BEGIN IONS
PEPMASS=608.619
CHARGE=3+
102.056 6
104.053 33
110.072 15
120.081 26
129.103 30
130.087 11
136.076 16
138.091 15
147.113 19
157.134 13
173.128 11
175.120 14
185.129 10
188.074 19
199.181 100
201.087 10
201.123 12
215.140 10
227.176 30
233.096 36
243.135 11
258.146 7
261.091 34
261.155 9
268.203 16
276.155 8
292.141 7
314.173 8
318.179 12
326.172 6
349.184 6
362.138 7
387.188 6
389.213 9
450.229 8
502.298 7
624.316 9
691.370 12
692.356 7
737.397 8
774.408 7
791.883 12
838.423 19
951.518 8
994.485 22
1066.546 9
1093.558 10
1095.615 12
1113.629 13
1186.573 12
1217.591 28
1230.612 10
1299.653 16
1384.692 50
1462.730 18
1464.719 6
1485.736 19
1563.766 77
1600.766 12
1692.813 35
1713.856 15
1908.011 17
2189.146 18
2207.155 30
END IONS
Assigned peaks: y1 +R (175.120), y3 +SS (349.184), y4 +T (450.229), y11 (1186.573), y12 +I (1299.653), y13 +Y (1462.730), y14 +T (1563.766), y15 +E (1692.813), b2 +ME (261.091), b3 +T (362.138), a2 (233.096), imm(E) (102.056), imm(M) (104.053), imm(Y) (136.076)
Putative peptide: METYILSLDQGTTSSR with a sodium ion in place of a proton (+21.982 Da) (unlocalised)
Confidence: fairly confident, 90%
Alternatives: -
Taxon: Bacillus subtilis

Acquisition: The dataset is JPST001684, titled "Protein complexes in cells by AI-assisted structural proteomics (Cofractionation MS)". Sample organism: Bacillus subtilis subsp. subtilis str. 168. Sample details: strain: 168. Enzyme: trypsin. Spectrometer: Q Exactive.